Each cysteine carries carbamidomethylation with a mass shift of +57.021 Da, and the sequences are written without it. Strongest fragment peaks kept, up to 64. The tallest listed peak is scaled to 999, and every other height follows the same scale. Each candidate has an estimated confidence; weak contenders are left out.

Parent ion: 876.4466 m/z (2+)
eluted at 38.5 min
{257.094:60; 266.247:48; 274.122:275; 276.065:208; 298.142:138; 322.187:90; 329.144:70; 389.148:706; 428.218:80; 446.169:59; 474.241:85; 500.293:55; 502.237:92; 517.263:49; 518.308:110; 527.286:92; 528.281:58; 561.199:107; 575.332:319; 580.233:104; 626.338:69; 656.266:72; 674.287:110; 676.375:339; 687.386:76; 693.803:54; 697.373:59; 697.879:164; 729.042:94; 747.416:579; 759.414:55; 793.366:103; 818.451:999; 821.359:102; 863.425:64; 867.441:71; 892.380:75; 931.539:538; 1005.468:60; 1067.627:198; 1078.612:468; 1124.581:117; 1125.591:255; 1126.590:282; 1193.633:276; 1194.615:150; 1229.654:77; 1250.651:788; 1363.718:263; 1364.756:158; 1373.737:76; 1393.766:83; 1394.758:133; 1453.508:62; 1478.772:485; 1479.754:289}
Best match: LCDLGDFLAATGPVFR [firm]
Mods: only the fixed ones
Molecular formula: C79H122N20O23S
Calculated mass: 1750.8712 Da
Cleavages seen: 12 of 15
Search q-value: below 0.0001
Taxon: Myxococcus xanthus
Order taken from the database: L1-C2, P13-V14, F15-R16
Explained peaks:
{257.094:60 <unassigned>; 266.247:48 <unassigned>; 274.122:275 <b2>; 276.065:208 <CD internal>; 298.142:138 <unassigned>; 322.187:90 <y2>; 329.144:70 <unassigned>; 389.148:706 <b3>; 428.218:80 <unassigned>; 446.169:59 <CDLG internal>; 474.241:85 <a4>; 500.293:55 <unassigned>; 502.237:92 <b4>; 517.263:49 <unassigned>; 518.308:110 <y4>; 527.286:92 <unassigned>; 528.281:58 <unassigned>; 561.199:107 <unassigned>; 575.332:319 <y5>; 580.233:104 <unassigned>; 626.338:69 <unassigned>; 656.266:72 <b6-H2O>; 674.287:110 <b6>; 676.375:339 <y6>; 687.386:76 <unassigned>; 693.803:54 <unassigned>; 697.373:59 <unassigned>; 697.879:164 <unassigned>; 729.042:94 <unassigned>; 747.416:579 <y7>; 759.414:55 <unassigned>; 793.366:103 <unassigned>; 818.451:999 <y8>; 821.359:102 <b7>; 863.425:64 <unassigned>; 867.441:71 <prec-H2O++>; 892.380:75 <unassigned>; 931.539:538 <y9>; 1005.468:60 <b9>; 1067.627:198 <unassigned>; 1078.612:468 <y10>; 1124.581:117 <unassigned>; 1125.591:255 <unassigned>; 1126.590:282 <unassigned>; 1193.633:276 <y11>; 1194.615:150 <unassigned>; 1229.654:77 <unassigned>; 1250.651:788 <y12>; 1363.718:263 <y13>; 1364.756:158 <unassigned>; 1373.737:76 <unassigned>; 1393.766:83 <unassigned>; 1394.758:133 <unassigned>; 1453.508:62 <unassigned>; 1478.772:485 <y14>; 1479.754:289 <unassigned>}

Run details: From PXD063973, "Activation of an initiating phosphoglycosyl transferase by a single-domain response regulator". The origin of the sample is Myxococcus xanthus DK 1622. Recorded for this sample: strain: DK1622 background; material: cells. Proteins were proteolysed with trypsin. Instrument = Orbitrap Exploris 480; fragmentation = HCD.